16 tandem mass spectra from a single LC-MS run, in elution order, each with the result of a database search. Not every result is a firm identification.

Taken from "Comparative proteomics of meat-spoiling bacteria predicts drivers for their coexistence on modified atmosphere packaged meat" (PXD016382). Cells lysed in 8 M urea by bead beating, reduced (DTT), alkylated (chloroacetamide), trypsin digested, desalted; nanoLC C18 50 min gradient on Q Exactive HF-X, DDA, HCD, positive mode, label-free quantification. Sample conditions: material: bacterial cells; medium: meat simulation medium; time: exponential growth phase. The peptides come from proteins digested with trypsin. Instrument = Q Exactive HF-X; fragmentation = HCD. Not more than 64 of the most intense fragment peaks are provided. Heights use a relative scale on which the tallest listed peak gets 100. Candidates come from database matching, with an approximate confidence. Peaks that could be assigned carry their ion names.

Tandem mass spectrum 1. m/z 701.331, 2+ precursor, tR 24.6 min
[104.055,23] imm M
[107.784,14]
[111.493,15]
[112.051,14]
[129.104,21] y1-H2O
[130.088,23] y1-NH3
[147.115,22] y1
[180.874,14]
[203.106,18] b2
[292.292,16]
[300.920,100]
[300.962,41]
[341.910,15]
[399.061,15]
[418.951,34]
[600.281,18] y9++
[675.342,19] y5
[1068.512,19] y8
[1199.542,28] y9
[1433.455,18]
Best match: TTMTYERNEEK (confidence 0.90)
PTMs: none
Monoisotopic mass: 1400.6242 Da
Intensity explained: 39%
Precursor neutral mass: 1400.647 Da
Order not shown by the fragments: T4-E6, R7-E10

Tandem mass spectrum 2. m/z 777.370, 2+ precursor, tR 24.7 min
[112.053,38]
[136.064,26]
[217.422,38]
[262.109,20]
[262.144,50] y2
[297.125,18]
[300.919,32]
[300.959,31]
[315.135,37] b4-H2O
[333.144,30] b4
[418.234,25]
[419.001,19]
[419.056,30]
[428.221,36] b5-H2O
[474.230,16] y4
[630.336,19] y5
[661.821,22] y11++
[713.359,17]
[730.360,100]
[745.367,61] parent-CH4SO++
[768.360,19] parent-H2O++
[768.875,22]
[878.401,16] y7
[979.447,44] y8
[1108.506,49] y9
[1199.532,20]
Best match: SGSTIETTM[Oxidation]RPDDK (confidence 0.90)
PTMs: oxidation on M9
Monoisotopic mass: 1552.7039 Da
Intensity explained: 48%
Precursor neutral mass: 1552.725 Da
Order not shown by the fragments: S1-S3, T8-M9, P11-D12, D13-K14

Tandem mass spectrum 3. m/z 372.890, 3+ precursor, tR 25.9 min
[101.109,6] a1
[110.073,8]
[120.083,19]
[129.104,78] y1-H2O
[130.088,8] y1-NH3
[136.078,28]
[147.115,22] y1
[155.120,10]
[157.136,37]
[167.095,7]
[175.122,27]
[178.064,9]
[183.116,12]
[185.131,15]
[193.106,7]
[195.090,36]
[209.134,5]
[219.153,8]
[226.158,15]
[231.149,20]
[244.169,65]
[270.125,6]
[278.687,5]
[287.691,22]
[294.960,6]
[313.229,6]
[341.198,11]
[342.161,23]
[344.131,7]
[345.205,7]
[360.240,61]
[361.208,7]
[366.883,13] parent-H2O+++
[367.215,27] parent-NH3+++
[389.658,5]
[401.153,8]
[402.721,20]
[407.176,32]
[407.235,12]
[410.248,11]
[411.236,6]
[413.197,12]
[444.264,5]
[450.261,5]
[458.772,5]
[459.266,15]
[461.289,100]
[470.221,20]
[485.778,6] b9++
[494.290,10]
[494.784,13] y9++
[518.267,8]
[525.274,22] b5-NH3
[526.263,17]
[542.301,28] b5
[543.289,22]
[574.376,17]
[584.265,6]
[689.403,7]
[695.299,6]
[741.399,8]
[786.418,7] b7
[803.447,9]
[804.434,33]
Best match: KGDQLMIAIK (confidence 0.55)
Precursor neutral mass: 1115.648 Da
Looks chimeric with: KALNDLTGKR (3+), giving y1 175.122, b3 313.229, y3 360.240, y4 461.289, y5 574.376, y6 689.403, y7 803.447

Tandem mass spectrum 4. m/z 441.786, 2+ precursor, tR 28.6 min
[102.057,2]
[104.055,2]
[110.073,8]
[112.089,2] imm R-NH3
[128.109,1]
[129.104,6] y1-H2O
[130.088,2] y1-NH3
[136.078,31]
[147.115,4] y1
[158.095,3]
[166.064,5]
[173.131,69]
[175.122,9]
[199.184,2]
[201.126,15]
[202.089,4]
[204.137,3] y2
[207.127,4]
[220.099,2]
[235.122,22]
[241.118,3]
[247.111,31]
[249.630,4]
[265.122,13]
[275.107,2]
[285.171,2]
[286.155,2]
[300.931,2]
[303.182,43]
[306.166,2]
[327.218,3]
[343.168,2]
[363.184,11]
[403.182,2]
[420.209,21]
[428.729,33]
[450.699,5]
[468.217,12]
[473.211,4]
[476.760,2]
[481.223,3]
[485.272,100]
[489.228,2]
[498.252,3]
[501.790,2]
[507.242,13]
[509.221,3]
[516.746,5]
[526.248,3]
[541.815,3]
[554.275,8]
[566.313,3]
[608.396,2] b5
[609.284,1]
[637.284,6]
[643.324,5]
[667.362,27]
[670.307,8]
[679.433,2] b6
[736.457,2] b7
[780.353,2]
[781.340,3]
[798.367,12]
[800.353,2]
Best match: RPQLLAGK (confidence 0.90)
PTMs: none
Monoisotopic mass: 881.5447 Da
Intensity explained: 4%
Precursor neutral mass: 881.557 Da
Order not shown by the fragments: R1-L5
Looks chimeric with: EYPHQYSGGMR (3+), giving y1 175.122, y2 306.166, y3 363.184, y4 420.209, y5 507.242, y6 670.307, y7 798.367

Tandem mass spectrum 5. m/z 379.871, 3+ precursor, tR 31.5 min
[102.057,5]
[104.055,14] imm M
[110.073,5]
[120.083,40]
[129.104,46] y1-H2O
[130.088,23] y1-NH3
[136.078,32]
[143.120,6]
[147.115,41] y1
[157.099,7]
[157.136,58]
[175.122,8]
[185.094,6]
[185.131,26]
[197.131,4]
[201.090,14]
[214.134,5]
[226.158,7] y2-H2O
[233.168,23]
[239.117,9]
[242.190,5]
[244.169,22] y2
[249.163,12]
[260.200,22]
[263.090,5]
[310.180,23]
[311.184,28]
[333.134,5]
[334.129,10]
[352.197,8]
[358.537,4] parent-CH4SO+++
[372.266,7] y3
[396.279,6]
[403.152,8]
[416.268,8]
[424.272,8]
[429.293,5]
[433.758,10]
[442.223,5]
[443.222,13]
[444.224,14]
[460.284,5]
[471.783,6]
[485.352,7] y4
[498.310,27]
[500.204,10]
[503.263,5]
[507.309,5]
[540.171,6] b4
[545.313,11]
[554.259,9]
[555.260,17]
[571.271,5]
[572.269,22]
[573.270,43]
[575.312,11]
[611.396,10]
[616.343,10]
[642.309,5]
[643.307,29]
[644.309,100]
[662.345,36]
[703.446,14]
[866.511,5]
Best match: M[Oxidation]MM[Oxidation]NLLKPK (confidence 0.45); MM[Oxidation]M[Oxidation]NLLKPK (confidence 0.25); M[Oxidation]M[Oxidation]MNLLKPK (confidence 0.15)
Precursor neutral mass: 1136.591 Da

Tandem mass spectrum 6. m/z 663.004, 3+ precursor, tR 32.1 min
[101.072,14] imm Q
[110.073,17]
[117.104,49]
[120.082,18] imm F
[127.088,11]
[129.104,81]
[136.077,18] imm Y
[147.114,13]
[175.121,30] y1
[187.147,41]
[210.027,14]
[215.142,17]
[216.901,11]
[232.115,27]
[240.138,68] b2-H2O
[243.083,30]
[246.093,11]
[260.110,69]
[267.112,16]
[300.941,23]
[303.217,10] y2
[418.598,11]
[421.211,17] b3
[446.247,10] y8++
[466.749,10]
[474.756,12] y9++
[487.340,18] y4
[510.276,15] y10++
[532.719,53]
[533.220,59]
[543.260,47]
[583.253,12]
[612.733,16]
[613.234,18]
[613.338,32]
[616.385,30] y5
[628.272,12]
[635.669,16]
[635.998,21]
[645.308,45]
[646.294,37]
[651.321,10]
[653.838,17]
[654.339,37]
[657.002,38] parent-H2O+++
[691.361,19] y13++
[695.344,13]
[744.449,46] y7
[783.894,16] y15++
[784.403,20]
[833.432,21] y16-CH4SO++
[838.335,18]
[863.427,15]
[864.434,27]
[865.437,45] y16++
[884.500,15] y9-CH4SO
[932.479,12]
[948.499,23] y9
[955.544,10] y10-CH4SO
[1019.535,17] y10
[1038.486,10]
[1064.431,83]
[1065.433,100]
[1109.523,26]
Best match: EKYGQSFQAGM[Oxidation]GAEAIKR (confidence 0.99)
PTMs: oxidation on M11
Monoisotopic mass: 1985.9629 Da
Intensity explained: 30%
Precursor neutral mass: 1985.990 Da
Order not shown by the fragments: E1-K2, G4-Q5, S6-Q8, G12-A13, A15-I16

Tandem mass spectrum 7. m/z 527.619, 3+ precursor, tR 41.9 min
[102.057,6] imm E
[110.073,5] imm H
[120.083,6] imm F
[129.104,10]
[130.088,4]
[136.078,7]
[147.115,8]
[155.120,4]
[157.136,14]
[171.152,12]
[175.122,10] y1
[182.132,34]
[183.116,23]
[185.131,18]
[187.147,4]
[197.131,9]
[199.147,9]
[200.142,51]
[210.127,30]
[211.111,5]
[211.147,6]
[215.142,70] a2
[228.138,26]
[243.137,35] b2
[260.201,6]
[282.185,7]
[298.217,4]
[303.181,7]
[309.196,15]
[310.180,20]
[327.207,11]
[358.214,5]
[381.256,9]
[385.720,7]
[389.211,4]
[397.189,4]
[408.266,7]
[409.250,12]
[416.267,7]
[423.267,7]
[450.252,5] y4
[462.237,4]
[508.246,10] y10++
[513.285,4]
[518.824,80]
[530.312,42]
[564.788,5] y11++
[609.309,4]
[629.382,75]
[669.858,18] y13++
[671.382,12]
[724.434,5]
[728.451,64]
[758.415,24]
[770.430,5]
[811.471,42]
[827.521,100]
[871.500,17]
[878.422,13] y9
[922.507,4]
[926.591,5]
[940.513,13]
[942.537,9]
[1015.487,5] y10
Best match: IEPLLHGGGQEAGFR (confidence 0.90)
PTMs: none
Monoisotopic mass: 1579.8107 Da
Intensity explained: 17%
Precursor neutral mass: 1579.835 Da
Order not shown by the fragments: I1-E2, P3-L4, G7-E11, A12-F14
Looks chimeric with: QVVVVNLQR (2+), giving b2 228.138, y2 303.181, b3 327.207, y3 416.267, y4 530.312, y5 629.382, y6 728.451, y7 827.521, y8 926.591

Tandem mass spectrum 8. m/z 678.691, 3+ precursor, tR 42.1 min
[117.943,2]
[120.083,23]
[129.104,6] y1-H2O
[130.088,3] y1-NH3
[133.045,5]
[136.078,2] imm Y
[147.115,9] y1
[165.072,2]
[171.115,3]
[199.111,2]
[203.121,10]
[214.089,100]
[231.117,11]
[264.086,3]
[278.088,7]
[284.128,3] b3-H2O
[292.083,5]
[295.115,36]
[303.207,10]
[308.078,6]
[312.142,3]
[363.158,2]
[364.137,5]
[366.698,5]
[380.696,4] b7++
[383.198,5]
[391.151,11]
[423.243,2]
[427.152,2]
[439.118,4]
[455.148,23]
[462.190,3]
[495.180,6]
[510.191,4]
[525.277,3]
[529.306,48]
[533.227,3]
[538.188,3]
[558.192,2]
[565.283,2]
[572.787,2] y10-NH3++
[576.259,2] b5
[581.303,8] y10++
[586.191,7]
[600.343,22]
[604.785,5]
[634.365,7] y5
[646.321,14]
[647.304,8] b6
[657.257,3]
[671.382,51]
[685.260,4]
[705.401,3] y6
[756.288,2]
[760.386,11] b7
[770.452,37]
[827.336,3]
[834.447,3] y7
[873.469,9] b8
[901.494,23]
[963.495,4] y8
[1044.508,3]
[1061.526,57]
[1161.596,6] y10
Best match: VSDHHAIIPTEEAPNYLK (confidence 0.90)
PTMs: none
Monoisotopic mass: 2033.0218 Da
Intensity explained: 13%
Precursor neutral mass: 2033.051 Da
Order not shown by the fragments: V1-H5, P9-T10, P14-L17
Looks chimeric with: FM[Oxidation]C[Carbamidomethyl]MVAAPEGVK (2+), giving b2 295.115, y3 303.207, b3 455.148, y5 529.306, b4 586.191, y6 600.343, y7 671.382, b5 685.260, y8 770.452, b7 827.336, y9 901.494, y10 1061.526

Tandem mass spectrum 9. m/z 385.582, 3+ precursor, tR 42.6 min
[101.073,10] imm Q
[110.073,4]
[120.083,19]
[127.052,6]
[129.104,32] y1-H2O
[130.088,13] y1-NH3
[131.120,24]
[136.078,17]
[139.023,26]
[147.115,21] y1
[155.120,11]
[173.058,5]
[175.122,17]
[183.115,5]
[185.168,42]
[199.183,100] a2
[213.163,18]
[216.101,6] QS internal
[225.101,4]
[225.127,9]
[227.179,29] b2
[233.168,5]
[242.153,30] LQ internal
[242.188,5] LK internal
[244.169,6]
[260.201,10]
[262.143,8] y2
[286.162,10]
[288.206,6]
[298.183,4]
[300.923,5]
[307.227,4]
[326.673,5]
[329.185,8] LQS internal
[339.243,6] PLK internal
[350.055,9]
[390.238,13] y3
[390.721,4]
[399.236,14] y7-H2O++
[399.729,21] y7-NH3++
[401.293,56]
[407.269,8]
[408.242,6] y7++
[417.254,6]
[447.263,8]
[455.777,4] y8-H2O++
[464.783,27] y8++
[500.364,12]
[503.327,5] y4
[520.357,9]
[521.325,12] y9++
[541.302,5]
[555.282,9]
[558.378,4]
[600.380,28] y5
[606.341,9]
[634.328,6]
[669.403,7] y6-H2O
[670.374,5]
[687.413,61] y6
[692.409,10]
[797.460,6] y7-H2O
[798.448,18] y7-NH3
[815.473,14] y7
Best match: LLLQSPLKDK (confidence 0.99)
PTMs: none
Monoisotopic mass: 1153.7071 Da
Intensity explained: 55%
Precursor neutral mass: 1153.724 Da
Order not shown by the fragments: none

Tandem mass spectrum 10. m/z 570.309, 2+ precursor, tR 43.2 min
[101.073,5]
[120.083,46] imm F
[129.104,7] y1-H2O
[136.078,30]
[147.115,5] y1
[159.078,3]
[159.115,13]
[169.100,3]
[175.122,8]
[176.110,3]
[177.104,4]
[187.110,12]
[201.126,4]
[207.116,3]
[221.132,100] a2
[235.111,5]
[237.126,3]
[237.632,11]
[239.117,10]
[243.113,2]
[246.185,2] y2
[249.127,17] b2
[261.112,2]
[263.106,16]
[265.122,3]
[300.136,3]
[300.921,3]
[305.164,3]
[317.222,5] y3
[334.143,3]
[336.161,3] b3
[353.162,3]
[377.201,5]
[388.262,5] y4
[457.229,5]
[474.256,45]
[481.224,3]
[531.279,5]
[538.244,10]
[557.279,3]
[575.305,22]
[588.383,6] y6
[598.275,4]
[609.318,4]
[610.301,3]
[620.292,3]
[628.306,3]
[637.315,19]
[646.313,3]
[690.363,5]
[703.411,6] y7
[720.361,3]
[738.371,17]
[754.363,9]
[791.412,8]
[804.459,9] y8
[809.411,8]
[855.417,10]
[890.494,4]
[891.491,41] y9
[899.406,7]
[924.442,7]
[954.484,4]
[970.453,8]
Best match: TFSTDSLAAVK (confidence 0.99)
PTMs: none
Monoisotopic mass: 1138.5870 Da
Intensity explained: 40%
Precursor neutral mass: 1138.603 Da
Order not shown by the fragments: T1-F2, S6-L7
Looks chimeric with: THNQGVFDAYTPAMR (3+), giving y1 175.122, b2 239.117, b3 353.162, y3 377.201, y4 474.256, b4 481.224, b5 538.244, y5 575.305, b6 637.315, y6 738.371, y7 809.411, y8 924.442, b9 970.453

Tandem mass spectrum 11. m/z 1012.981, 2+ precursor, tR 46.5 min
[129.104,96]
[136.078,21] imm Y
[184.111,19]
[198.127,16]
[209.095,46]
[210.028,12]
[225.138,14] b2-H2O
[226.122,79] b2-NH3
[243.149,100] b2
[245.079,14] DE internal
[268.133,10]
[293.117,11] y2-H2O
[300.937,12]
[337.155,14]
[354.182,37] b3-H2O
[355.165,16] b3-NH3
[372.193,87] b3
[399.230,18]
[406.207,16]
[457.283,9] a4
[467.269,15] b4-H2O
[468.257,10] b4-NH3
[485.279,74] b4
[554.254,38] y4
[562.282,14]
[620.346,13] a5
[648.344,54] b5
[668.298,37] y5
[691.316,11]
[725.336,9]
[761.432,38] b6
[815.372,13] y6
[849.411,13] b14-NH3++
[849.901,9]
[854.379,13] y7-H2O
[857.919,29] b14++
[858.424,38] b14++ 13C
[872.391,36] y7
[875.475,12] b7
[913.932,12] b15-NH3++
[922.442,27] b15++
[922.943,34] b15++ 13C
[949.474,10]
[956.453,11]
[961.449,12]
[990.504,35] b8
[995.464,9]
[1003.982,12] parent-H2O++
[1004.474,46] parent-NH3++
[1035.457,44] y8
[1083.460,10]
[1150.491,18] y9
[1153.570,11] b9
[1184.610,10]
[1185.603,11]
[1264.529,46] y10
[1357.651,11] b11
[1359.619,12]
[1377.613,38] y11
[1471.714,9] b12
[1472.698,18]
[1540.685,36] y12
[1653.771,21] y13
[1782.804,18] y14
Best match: NKELYLNDYGFNKDEY (confidence 0.99)
PTMs: none
Monoisotopic mass: 2023.9163 Da
Intensity explained: 75%
Precursor neutral mass: 2023.947 Da
Order not shown by the fragments: N1-K2, K13-D14

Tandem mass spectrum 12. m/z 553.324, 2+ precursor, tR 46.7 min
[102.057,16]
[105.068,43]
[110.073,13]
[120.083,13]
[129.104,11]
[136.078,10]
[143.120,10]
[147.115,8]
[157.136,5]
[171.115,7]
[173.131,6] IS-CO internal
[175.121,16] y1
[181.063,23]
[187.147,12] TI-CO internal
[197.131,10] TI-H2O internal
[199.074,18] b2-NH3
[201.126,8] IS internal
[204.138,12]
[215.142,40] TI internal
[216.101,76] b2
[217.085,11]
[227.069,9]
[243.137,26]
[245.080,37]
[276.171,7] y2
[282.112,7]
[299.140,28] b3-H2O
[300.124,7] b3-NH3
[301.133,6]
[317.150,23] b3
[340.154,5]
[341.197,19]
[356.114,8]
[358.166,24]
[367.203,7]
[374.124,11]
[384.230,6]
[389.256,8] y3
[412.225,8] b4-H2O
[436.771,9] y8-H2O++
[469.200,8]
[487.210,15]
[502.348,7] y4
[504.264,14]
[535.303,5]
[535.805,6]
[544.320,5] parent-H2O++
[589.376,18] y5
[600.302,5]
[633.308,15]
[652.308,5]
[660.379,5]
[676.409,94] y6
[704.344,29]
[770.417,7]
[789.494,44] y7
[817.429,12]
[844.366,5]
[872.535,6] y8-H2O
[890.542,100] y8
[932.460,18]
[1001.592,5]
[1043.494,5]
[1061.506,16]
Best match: SQTISSLLTR (confidence 0.99)
PTMs: none
Monoisotopic mass: 1104.6139 Da
Intensity explained: 51%
Precursor neutral mass: 1104.633 Da
Order not shown by the fragments: S1-Q2
Looks chimeric with: IEDELEDLAEYHGK (3+), giving y1 147.115, y2 204.138, b2 243.137, y3 341.197, b3 358.166, b4 487.210, y4 504.264, y5 633.308, y6 704.344, y7 817.429, b7 844.366, y8 932.460, y9 1061.506

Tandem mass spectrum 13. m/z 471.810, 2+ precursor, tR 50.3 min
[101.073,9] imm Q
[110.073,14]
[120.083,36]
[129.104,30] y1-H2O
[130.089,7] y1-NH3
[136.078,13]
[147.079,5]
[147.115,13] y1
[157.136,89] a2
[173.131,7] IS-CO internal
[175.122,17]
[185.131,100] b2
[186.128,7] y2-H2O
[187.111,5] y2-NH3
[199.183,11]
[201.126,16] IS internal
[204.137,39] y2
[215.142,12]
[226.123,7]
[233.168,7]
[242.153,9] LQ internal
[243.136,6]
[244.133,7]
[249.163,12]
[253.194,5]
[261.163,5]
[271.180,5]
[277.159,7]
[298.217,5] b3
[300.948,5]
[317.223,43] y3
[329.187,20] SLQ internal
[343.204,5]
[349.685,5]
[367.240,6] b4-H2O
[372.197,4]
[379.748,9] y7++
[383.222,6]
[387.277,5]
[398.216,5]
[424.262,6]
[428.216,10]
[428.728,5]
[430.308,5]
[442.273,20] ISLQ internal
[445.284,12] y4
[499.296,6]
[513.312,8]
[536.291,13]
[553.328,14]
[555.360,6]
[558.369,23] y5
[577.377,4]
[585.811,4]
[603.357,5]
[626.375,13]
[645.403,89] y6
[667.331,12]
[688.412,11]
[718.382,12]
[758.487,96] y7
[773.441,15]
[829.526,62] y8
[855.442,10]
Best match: IAISLQIGK (confidence 0.99)
PTMs: none
Monoisotopic mass: 941.5910 Da
Intensity explained: 67%
Precursor neutral mass: 941.605 Da
Order not shown by the fragments: none

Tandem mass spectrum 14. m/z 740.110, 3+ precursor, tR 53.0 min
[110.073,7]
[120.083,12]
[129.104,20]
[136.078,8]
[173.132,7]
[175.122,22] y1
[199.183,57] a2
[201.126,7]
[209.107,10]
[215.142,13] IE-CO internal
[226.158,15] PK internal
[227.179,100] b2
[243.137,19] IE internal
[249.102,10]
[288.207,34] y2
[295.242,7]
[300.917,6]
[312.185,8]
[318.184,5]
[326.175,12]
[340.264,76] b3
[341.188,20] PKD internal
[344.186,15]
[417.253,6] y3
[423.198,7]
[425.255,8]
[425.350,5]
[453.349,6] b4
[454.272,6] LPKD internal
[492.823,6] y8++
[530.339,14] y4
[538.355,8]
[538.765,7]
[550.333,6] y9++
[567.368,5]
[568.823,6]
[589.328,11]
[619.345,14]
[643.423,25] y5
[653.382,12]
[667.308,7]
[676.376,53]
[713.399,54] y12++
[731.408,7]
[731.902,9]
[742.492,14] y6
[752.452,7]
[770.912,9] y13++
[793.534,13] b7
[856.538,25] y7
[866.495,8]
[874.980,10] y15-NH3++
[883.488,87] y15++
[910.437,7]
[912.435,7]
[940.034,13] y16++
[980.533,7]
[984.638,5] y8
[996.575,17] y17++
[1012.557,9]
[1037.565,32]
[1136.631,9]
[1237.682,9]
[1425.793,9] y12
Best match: ILLLPKDPNDDKNVIIEIR (confidence 0.99)
PTMs: none
Monoisotopic mass: 2217.2733 Da
Intensity explained: 64%
Precursor neutral mass: 2217.308 Da
Order not shown by the fragments: P5-K6, P8-D10

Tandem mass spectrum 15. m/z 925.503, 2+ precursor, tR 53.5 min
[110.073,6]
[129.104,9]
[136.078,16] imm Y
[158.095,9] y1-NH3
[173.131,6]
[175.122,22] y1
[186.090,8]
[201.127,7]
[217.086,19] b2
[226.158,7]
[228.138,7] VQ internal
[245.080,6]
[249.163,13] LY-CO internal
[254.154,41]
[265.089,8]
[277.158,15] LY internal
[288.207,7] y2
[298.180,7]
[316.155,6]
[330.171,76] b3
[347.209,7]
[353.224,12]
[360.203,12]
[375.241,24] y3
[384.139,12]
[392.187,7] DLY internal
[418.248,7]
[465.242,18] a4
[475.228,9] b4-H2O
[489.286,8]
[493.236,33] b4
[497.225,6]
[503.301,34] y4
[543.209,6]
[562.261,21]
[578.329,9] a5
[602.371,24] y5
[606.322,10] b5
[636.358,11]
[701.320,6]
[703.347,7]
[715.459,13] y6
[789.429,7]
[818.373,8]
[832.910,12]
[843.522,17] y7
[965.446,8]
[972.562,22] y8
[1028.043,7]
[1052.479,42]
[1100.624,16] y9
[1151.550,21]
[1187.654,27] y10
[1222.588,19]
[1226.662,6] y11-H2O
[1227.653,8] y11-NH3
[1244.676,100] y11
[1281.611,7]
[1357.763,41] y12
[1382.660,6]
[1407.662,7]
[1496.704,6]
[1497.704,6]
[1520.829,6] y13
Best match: TDLYLGSQEQLVQSIR (confidence 0.99)
PTMs: none
Monoisotopic mass: 1848.9581 Da
Intensity explained: 62%
Precursor neutral mass: 1848.991 Da
Order not shown by the fragments: T1-D2
Looks chimeric with: SLDEGQAVSFDVEDGQR (2+), giving b2 201.127, b3 316.155, y3 360.203, b7 701.320, y6 703.347, y7 818.373, y8 965.446, y9 1052.479, y10 1151.550, y11 1222.588, y13 1407.662

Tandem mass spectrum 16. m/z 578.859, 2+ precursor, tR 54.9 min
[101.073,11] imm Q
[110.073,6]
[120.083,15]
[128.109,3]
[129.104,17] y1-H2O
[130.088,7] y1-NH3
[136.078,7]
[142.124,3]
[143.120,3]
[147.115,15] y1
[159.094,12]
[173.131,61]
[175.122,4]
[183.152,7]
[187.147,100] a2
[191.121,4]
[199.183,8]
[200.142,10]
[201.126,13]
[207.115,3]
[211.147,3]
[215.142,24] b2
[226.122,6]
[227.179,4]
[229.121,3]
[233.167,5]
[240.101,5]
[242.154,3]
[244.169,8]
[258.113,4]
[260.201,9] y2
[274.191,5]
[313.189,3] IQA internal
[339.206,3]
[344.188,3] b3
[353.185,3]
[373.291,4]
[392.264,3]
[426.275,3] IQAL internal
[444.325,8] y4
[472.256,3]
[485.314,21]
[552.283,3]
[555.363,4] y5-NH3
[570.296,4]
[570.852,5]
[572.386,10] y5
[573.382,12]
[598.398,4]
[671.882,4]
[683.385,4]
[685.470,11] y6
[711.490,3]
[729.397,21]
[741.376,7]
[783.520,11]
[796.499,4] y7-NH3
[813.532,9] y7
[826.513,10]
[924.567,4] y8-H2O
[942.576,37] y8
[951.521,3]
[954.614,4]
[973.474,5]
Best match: TIEQIQALLK (confidence 0.99)
PTMs: none
Monoisotopic mass: 1155.6863 Da
Intensity explained: 45%
Precursor neutral mass: 1155.703 Da
Order not shown by the fragments: T1-I2, A7-L8